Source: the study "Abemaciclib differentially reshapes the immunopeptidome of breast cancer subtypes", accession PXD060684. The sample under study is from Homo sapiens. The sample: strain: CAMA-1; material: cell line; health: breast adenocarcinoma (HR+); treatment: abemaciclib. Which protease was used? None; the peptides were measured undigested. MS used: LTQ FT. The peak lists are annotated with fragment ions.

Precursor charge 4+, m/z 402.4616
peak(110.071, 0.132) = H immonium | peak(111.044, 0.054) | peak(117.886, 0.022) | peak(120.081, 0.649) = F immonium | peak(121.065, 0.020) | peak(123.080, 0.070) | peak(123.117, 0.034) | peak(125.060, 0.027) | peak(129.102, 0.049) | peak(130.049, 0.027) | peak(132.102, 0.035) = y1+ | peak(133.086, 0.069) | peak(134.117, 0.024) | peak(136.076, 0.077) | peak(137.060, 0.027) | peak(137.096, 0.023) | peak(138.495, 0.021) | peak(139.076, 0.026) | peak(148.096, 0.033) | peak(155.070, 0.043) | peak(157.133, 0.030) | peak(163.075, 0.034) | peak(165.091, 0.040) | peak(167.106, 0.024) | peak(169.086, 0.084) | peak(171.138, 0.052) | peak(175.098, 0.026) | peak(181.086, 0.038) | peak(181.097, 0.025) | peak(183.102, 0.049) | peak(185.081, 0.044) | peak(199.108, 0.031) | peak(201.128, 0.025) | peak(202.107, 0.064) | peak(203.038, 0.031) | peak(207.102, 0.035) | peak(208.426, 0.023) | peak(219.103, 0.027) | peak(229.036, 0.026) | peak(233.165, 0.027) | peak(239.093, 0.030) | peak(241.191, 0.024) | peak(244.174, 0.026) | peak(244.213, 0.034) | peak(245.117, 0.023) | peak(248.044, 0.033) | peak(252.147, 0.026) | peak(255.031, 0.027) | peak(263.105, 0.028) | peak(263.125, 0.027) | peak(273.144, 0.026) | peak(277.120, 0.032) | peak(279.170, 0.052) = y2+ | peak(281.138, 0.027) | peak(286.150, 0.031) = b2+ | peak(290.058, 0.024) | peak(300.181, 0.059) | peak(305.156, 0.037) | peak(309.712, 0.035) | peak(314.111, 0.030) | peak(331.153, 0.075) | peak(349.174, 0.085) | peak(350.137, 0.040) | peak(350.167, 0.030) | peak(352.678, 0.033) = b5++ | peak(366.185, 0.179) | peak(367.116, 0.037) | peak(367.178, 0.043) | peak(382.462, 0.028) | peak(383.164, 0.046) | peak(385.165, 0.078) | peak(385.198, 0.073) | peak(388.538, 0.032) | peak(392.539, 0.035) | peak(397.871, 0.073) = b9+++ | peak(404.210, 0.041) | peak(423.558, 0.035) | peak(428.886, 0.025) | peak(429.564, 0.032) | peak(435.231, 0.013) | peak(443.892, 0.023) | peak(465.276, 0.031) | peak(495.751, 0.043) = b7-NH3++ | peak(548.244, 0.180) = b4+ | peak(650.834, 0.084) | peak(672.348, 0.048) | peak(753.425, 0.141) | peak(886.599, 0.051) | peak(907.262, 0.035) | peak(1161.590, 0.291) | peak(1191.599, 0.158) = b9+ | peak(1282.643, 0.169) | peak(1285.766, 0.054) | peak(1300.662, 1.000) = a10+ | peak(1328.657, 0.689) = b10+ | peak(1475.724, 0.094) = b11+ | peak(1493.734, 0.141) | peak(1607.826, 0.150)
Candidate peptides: {"REFDRRFSPHFL": "firm, 98%"}
PTMs: none | Molecular formula: C74H107N23O18 | Share of listed intensity explained: 44% | Taxon: Homo sapiens